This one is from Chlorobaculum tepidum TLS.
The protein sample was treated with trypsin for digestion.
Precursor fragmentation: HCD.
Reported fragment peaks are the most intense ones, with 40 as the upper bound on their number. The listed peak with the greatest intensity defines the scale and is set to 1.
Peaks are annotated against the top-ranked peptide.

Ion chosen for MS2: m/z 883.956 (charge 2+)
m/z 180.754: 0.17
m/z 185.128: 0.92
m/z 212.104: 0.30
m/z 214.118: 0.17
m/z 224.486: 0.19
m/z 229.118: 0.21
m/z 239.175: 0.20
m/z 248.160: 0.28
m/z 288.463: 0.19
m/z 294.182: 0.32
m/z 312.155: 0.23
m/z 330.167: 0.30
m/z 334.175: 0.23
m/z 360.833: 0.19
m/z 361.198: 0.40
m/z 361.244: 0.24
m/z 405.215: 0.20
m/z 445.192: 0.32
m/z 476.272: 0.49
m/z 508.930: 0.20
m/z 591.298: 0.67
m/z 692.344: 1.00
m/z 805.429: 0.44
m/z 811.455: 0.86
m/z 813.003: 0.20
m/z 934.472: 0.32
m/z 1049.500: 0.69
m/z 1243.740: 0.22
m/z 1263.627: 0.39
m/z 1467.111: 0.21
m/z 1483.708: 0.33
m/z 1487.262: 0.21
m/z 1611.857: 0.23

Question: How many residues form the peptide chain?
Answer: 16 residues.

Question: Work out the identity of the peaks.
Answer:
248.160 → y2 +TK
361.244 → y3 +I
476.272 → y4 +D
591.298 → y5 +N(deam)
692.344 → y6 +T
805.429 → y7 +I
934.472 → y8 +E
1049.500 → y9 +D
1263.627 → y11 +TL
1483.708 → y13 +GY
185.128 → b2 +LA
229.118 → int LD
312.155 → int TLD-H2O
330.167 → int TLD
445.192 → int ITN(deam)D

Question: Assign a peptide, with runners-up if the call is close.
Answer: LAVGYTLDEITN(deam)DITK
P(correct): 0.99